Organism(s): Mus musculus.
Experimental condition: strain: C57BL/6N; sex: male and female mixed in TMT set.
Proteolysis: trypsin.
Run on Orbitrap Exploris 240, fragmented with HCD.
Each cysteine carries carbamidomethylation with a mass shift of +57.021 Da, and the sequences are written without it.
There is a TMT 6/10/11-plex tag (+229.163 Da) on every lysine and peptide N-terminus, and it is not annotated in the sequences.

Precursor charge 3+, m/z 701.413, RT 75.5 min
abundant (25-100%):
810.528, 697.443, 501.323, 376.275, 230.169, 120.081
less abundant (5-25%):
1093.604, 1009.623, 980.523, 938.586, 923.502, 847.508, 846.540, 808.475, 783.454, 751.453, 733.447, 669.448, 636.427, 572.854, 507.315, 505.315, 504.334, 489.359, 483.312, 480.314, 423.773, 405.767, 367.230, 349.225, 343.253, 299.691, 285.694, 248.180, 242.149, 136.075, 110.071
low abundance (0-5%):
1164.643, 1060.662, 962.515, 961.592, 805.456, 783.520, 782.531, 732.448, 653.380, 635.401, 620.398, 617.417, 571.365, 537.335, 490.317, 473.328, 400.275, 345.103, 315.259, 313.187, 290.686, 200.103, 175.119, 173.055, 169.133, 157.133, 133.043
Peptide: LGTPVLQALGDGDFIK
Confidence: almost certain, 99%
Modifications: only the fixed ones
Elemental formula: C91[13C]8H162N20[15N]2O27
Calculated mass: 2101.2189 Da
Share of listed intensity explained: 71%
Cleavages seen: 14 of 15
Protein: Phosphoenolpyruvate carboxykinase [GTP], mitochondrial (Pck2, Q8BH04)
Residues: 194-209
Measured neutral mass: 2101.217 Da
Order not shown by the fragments: P4-V5
Matched peaks:
- 120.081: Imm-F
- 173.055: int. GD
- 200.103: int. QA
- 230.169: whole tag
- 242.149: int. LQ
- 313.187: int. LQA
- 315.259: a1
- 343.253: b1
- 345.103: int. GDGD
- 376.275: y1
- 400.275: b2
- 473.328: a3
- 483.312: b3-H2O
- 489.359: y2
- 501.323: b3
- 636.427: y3
- 669.448: a5
- 697.443: b5
- 733.447: y4-H2O
- 751.453: y4
- 782.531: a6
- 808.475: y5
- 810.528: b6
- 923.502: y6
- 938.586: b7
- 962.515: y7-H2O
- 980.523: y7
- 1009.623: b8
- 1093.604: y8
- 1164.643: y9